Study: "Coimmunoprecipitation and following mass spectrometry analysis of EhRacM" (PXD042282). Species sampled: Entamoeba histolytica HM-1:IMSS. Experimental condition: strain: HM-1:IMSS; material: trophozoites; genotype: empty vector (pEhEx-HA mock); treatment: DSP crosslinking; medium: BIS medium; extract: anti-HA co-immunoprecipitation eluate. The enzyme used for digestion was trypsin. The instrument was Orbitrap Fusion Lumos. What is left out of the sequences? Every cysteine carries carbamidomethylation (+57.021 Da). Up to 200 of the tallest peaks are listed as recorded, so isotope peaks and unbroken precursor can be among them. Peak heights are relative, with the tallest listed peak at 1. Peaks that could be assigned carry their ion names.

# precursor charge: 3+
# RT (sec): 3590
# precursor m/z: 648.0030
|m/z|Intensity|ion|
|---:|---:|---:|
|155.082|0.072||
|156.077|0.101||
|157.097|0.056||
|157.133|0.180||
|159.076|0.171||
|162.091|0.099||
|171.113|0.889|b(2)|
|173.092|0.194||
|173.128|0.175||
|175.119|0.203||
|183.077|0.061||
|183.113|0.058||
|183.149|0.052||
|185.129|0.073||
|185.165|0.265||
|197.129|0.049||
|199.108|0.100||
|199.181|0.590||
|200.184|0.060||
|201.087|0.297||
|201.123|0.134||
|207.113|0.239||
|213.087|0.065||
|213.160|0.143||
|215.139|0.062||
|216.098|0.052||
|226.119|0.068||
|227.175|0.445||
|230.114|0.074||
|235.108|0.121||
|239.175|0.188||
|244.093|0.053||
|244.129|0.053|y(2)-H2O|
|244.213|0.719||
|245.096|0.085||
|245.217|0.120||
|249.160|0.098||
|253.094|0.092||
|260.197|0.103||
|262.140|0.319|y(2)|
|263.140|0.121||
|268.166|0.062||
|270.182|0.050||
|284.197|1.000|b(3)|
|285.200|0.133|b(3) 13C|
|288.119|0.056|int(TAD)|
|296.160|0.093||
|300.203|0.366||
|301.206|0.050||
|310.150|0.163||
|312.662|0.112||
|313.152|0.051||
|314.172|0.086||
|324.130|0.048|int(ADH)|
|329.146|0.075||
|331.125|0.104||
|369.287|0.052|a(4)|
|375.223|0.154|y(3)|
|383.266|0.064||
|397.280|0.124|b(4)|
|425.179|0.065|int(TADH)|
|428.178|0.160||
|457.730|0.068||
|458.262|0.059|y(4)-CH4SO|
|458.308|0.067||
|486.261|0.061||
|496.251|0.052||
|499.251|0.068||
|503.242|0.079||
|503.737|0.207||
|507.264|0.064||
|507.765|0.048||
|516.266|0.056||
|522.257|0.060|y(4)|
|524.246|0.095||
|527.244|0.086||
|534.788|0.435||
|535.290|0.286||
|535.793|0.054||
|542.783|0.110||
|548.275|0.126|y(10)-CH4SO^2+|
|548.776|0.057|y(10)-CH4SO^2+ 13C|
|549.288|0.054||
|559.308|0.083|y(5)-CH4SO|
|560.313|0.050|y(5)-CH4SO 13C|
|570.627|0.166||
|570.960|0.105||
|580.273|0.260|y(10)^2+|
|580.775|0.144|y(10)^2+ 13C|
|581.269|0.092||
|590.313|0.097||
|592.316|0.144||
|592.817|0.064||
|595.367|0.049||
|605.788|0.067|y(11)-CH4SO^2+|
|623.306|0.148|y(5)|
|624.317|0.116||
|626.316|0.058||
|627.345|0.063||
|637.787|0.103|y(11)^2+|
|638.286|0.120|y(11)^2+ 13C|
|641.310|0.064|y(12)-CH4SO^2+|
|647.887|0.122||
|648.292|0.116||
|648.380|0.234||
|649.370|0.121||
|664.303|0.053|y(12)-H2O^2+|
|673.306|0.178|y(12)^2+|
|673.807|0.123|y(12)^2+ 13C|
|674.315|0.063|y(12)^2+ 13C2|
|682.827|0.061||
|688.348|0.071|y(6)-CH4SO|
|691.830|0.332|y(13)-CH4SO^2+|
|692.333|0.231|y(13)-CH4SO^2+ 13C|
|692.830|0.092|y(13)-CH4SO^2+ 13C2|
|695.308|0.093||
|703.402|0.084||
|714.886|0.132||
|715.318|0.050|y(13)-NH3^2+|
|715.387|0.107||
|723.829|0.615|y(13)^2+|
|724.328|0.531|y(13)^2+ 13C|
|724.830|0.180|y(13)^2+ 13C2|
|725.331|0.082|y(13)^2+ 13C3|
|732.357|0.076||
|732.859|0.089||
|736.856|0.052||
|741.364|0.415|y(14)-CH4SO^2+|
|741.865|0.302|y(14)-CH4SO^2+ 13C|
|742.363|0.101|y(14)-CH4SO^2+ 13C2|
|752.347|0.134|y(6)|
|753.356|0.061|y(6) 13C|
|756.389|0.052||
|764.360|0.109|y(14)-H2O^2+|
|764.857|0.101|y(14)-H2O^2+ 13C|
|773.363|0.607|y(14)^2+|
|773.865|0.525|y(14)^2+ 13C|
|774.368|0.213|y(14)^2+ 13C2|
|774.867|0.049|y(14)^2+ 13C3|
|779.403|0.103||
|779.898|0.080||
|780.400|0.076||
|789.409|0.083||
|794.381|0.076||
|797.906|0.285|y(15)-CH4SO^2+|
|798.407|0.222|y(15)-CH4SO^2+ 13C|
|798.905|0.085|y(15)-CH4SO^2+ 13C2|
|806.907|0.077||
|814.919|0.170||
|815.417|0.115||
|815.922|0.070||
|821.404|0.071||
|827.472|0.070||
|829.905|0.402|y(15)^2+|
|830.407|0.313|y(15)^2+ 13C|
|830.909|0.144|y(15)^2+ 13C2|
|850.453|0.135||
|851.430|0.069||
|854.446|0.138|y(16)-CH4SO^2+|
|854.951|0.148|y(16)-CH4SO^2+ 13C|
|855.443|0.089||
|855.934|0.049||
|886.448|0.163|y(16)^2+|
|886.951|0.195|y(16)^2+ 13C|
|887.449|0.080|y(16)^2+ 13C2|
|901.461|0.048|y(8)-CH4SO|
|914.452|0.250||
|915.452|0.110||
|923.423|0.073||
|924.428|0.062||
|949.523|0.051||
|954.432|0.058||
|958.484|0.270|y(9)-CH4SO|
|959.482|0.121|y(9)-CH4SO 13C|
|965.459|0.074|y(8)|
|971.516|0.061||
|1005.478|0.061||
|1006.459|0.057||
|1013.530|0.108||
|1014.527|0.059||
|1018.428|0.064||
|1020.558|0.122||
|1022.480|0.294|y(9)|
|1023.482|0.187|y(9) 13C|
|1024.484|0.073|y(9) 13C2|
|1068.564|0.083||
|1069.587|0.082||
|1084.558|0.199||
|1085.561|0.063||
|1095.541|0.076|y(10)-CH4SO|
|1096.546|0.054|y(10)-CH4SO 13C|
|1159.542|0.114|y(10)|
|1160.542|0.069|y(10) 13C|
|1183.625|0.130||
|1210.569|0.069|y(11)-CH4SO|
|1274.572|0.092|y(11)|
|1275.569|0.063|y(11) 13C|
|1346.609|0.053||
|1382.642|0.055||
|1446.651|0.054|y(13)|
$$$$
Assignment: GILLVTADHGNVETM[Oxidation]LDK (99%)
Molecular formula: C83H140N22O29S | Theoretical neutral mass: 1940.9877 Da | Share of listed intensity explained: 48% | Backbone bonds with an ion: 14 of 17 | Protein: phosphoglycerate mutase (2,3-diphosphoglycerate-independent) (EHI_050940, C4LTW4) | Position in protein: 474-491 | Order not fixed by the main ion series: G1-I2, N11-V12, D17-K18